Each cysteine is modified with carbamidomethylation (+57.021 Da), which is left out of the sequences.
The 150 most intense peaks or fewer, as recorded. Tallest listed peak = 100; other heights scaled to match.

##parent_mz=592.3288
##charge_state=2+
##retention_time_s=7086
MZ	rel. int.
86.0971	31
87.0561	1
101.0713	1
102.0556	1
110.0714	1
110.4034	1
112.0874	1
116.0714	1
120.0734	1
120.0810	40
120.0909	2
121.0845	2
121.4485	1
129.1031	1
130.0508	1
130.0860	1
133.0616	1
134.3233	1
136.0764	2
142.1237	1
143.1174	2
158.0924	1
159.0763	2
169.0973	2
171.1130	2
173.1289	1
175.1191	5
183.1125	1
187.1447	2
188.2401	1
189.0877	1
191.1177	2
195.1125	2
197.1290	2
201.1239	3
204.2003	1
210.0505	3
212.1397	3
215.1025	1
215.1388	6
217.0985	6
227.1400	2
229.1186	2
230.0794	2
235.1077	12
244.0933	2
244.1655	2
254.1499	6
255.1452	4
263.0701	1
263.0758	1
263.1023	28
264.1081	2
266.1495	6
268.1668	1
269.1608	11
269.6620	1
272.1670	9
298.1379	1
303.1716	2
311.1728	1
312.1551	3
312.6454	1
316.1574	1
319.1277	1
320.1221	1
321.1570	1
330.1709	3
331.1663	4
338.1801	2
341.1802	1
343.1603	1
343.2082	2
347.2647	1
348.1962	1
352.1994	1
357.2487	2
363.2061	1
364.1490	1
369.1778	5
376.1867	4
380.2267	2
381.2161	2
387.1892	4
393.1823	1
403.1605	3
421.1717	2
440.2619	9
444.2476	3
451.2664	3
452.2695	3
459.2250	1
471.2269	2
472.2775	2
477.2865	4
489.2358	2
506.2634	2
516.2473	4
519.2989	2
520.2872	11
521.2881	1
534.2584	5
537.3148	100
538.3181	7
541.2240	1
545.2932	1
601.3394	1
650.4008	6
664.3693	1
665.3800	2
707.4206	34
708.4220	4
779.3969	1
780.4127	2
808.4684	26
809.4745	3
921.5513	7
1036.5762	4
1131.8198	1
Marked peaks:
y(1) +R 175.1191
y(3) +AP 343.2082
y(4) +P 440.2619
y(5) +P 537.3148
y(5)++ 269.1608
y(6) +L 650.4008
y(7) +G 707.4206
y(8) +T 808.4684
y(9) +L 921.5513
y(10) +D 1036.5762
b(2) +FD 263.1023
b(3) +L 376.1867
b(5) +TG 534.2584
y(1)-NH3 158.0924
y(2)-NH3 255.1452
y(5)-NH3 520.2872
b(4)-H2O 459.2250
b(5)-H2O 516.2473
a(2) 235.1077
a(3) 348.1962
a(5) 506.2634
int(GL-CO) 143.1174
int(TG) 159.0763
int(PA) 169.0973
int(GL) 171.1130
int(LT-CO) 187.1447
int(PP) 195.1125
int(LT-H2O) 197.1290
int(DL-CO) 201.1239
int(LT) 215.1388
int(DL) 229.1186
int(PPA) 266.1495
int(GLP) 268.1668
int(DLTG) 387.1892
imm L/I 86.0971
imm R-NH3 112.0874
imm F 120.0810
imm F isotope 121.0845
b(2) isotope 264.1081
y(5)++ isotope 269.6620
y(5)-NH3 isotope 521.2881
y(5) isotope 538.3181
y(7) isotope 708.4220
y(8) isotope 809.4745
Possible sequences:
- FDLTGLPPAPR	about even, 60%
- FDLTGIPPAPR	less likely, 35%
These differ only by I and L, which have the same mass.
Measured neutral mass: 1182.643 Da

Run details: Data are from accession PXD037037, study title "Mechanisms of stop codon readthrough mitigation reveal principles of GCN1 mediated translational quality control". Species in the dataset: Caenorhabditis elegans and Homo sapiens. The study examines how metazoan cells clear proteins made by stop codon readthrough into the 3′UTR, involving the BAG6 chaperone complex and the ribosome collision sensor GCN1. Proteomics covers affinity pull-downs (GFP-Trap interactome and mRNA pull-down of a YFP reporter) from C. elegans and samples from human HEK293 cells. Proteins were cut into peptides with trypsin. The instrument in this experiment was Q Exactive HF; ions were fragmented by HCD.